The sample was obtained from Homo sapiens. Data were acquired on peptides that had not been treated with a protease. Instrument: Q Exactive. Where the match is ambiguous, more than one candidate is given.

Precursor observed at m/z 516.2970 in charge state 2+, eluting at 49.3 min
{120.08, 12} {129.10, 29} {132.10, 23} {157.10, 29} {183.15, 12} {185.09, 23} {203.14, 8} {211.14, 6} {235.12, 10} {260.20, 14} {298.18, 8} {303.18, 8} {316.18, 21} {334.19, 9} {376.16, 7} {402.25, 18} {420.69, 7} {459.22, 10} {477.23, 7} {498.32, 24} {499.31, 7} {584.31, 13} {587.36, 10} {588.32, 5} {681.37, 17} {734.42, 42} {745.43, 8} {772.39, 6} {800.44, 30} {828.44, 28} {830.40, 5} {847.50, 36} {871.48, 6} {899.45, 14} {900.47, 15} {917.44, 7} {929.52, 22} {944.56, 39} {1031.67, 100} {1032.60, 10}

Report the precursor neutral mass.
It is 1030.579 Da, since (m/z − 1.00728) × 2 gives that value.

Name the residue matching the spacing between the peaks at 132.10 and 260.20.
Gap of 128.10 observed, consistent with residue mass 128.09 for lysine (K).

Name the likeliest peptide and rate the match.
SPLFNNVKL
Probability: 99%

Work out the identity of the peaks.
734.42 [y6], 944.56 [y8], 847.50 [y7], 157.10 [a2], 132.10 [y1], 185.09 [b2], 260.20 [y2], 120.08 [immonium F], 587.36 [y5], 298.18 [b3], 376.16 [internal-FNN], 772.39 [b7]

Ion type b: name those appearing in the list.
b2, b3 and b7.